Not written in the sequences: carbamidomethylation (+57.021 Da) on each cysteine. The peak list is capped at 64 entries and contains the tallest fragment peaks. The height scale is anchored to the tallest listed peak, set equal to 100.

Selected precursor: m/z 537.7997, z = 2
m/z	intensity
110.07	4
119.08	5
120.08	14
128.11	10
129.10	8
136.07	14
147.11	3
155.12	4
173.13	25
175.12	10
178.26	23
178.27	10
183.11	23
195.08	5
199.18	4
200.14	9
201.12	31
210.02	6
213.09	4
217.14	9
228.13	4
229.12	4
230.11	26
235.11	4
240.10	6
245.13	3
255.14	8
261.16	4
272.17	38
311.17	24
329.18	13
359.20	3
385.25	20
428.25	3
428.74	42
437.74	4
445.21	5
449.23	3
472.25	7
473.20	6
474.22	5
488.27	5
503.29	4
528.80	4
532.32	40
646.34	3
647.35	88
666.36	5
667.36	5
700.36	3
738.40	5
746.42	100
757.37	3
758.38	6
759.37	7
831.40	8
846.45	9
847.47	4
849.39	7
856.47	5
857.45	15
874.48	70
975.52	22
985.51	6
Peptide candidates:
#1 VTQVDFLPR (99%)
PTMs: none
Molecular formula: C49H79N13O14
Error: -1.9 ppm
Share of listed intensity explained: 73%
Bonds covered: 8 of 8
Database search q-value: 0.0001
Protein match: Cytoplasmic dynein 1 intermediate chain 1 (DYNC1I1, A0A8I5N0H5)
Location: 153-161
Peak assignments:
y1+ +R 175.12
y2+ +P 272.17
y3+ +L 385.25
y4+ +F 532.32
y5+ +D 647.35
y6+ +V 746.42
y7+ +Q 874.48
y7++ 437.74
y8+ +T 975.52
y8++ 488.27
b2+ +VT 201.12
b3+ +Q 329.18
b4+ +V 428.25
y2-NH3+ 255.14
y7-NH3+ 857.45
y7-H2O++ 428.74
b2-H2O+ 183.11
b3-H2O+ 311.17
a2+ 173.13
p-H2O++ 528.80
internal QV-CO 200.14
internal QV 228.13
internal TQ 230.11
internal FL 261.16
imm(F) 120.08

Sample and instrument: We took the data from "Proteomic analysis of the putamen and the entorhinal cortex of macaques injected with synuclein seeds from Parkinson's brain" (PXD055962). Sample conditions: organism: Papio (baboon). Enzyme used for proteolysis: trypsin. The fragmentation method was HCD, and the measurements were made on Orbitrap Fusion Lumos.